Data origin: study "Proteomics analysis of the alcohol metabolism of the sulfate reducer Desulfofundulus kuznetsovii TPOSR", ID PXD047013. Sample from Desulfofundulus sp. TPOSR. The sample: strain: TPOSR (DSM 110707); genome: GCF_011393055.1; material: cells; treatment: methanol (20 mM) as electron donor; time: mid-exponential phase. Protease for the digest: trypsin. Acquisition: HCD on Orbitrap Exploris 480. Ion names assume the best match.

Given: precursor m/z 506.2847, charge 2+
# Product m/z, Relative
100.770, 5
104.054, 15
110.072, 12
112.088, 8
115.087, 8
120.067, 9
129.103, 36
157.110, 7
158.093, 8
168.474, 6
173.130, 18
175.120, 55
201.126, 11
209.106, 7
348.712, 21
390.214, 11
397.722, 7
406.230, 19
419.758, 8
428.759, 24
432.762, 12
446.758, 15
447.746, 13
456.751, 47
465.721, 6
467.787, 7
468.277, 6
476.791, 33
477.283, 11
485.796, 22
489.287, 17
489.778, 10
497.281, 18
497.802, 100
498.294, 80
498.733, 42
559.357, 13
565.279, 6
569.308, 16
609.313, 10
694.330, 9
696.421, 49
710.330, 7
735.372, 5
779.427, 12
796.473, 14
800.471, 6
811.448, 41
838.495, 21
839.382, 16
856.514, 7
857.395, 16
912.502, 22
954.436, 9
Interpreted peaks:
m/z 120.067: y1 +T
m/z 559.357: y5
m/z 696.421: y6 +H
m/z 348.712: y6++
m/z 811.448: y7 +D
m/z 406.230: y7++
m/z 912.502: y8 +T
m/z 456.751: y8++
m/z 201.126: b2 +VT
m/z 609.313: b5 +DHR
m/z 779.427: b7 +IG
m/z 390.214: b7++
m/z 446.758: b8++ +L
m/z 397.722: y7-NH3++
m/z 447.746: y8-H2O++
m/z 173.130: a2
m/z 497.281: p-H2O++
m/z 110.072: immonium H
m/z 112.088: immonium R-NH3
Putative peptide: VTDHRIGLT, 0.99
Mods: none | Molecular formula: C43H74N14O14 | Calculated mass: 1010.5509 Da | Mass error: +3.9 ppm | Explained intensity: 35% | Neutral mass: 1010.555 Da | Stretches of unproven order: I6-G7